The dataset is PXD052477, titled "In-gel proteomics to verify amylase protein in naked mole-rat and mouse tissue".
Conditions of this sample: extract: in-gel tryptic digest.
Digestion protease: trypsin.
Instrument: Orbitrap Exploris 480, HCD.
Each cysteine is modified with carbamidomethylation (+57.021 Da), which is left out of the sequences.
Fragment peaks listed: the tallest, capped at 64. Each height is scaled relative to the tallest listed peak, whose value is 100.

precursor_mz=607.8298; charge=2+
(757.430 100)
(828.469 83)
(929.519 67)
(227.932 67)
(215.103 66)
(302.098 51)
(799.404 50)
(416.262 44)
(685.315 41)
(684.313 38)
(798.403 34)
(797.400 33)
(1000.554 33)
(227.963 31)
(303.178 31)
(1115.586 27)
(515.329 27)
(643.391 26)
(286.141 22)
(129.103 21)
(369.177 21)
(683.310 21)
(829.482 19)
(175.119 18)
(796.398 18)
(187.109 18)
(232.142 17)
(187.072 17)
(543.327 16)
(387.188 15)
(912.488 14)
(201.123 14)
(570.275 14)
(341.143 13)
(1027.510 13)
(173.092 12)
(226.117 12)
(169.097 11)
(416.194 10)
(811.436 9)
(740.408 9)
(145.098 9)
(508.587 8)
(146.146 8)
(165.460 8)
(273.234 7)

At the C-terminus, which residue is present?
It is arginine (R).

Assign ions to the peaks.
mz,ion
175.119,y1
232.142,y2
303.178,y3
416.262,y4
515.329,y5
643.391,y6
757.430,y7
828.469,y8
929.519,y9
1000.554,y10
1115.586,y11
215.103,b2
286.141,b3
387.188,b4
799.404,b8
912.488,b9
740.408,y7-NH3
811.436,y8-NH3
369.177,b4-H2O
683.310,b7-NH3
187.109,a2
145.098,int AT-CO
173.092,int AT
187.072,int DA

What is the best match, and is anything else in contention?
VDATANQVLAGR 99%